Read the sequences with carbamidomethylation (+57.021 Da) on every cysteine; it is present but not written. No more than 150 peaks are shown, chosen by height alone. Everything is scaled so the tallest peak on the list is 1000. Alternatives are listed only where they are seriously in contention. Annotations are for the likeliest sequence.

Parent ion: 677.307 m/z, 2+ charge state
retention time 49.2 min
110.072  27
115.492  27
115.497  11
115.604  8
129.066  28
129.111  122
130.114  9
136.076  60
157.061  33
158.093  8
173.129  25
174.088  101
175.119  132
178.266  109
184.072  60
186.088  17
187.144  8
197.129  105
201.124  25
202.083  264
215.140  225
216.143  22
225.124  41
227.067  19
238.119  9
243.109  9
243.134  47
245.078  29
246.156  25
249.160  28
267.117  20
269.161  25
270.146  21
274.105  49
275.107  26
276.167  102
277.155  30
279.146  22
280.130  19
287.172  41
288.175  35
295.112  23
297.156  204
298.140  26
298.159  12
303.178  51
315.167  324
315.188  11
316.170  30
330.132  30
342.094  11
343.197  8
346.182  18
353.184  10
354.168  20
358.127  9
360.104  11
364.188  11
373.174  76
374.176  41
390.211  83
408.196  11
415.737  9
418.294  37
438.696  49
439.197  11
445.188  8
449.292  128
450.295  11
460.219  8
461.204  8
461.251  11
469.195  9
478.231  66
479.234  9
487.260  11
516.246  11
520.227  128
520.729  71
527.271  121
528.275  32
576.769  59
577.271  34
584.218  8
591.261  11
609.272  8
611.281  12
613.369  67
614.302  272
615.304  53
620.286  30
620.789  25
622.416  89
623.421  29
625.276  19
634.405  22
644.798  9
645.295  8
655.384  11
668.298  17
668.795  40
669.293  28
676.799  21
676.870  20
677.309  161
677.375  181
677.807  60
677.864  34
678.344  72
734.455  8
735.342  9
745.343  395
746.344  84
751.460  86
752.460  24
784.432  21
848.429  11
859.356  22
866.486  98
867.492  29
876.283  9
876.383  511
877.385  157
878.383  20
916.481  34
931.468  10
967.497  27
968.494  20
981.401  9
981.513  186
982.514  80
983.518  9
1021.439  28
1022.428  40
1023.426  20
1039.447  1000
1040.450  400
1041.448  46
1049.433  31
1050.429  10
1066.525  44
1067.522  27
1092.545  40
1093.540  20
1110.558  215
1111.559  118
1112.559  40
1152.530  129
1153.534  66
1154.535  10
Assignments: y1 (175.119); y2 (246.156); y3 (303.178); y4 (390.211); y5 (527.271); y6 (614.302); y7 (745.343); y7++ (373.174); y8 (876.383); y8++ (438.696); y9 (1039.447); y9++ (520.227); y10 (1152.530); y10++ (576.769); y11++ (620.286); b2 (202.083); b3 (315.167); b4 (478.231); b5 (609.272); y1-NH3 (158.093); y8-NH3 (859.356); y9-H2O (1021.439); y9-NH3 (1022.428); y11-H2O++ (611.281); b2-H2O (184.072); b3-H2O (297.156); b3-NH3 (298.140); b4-H2O (460.219); b4-NH3 (461.204); b5-H2O (591.261); a2 (174.088); a3 (287.172); precursor-H2O++ (668.298); precursor-NH3++ (668.795); precursor++ (677.309); int GA (129.066); int SI-CO (173.129); int SI (201.124); int IY-CO (249.160); int YM-CO (267.117); int IY (277.155); int YM (295.112); int SIY (364.188); int IYM (408.196); immonium H (110.072); immonium Y (136.076); b3-H2O isotope (298.159); b3 isotope (316.170); y8++ isotope (439.197); b4 isotope (479.234); y9++ isotope (520.729); y5 isotope (528.275); y10++ isotope (577.271); y6 isotope (615.304); y11++ isotope (620.789); precursor-NH3++ isotope (669.293); precursor++ isotope (677.807); y7 isotope (746.344); y8 isotope (877.385); y8 2nd isotope (878.383); y9-NH3 isotope (1023.426); y9 isotope (1040.450); y9 2nd isotope (1041.448); y10 isotope (1153.534); y10 2nd isotope (1154.535)
Suggested sequence: NSIYMMSHSGAR
Estimated confidence: firm
Modified residues: none
Chemical formula: C55H88N18O18S2
Intensity explained: 64%
Bonds covered: 11 of 11
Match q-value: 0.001
Source protein: DNA-directed RNA polymerase subunit beta' (rpoC, Q2K9M3)
Location: 717-728
Taxon: Rhizobium etli
Precursor neutral mass: 1352.599 Da
Termini: one end was not made by the enzyme

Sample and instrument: The sample is from Rhizobium etli CFN 42. Sample conditions: strain: CFN42; material: free-living cells; setting: free-living culture; time: 6 h growth; medium: minimal medium with ammonium chloride and succinate. The peptides result from digestion with trypsin. Spectra from LTQ, fragmentation method HCD.